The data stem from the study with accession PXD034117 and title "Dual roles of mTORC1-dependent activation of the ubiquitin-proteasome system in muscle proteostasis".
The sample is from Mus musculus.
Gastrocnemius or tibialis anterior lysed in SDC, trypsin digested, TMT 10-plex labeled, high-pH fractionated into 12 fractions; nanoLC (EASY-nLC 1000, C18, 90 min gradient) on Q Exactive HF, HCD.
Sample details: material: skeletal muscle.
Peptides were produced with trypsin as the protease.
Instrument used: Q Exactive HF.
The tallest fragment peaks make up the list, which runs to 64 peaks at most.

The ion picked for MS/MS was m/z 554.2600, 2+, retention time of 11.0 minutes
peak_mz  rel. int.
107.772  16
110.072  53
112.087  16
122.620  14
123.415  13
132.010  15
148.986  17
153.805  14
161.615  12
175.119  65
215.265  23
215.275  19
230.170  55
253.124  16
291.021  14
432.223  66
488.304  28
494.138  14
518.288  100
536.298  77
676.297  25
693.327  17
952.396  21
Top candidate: [TMT6plex]-SDEDQER
Estimated probability: 0.95
Could also be: n/a
Theoretical neutral mass: 1106.5043 Da; Precursor mass error: +1.0 ppm; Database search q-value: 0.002; Protein: Peptidyl-prolyl cis-trans isomerase FKBP10 (Fkbp10, Q61576); Species: Mus musculus; Residues whose order the peaks leave open: S1-D2, E3-D4, Q5-E6
Peak annotations:
mz,ion
112.087,imm(R-NH3)
175.119,y1
230.170,intact tag
432.223,b2
676.297,b4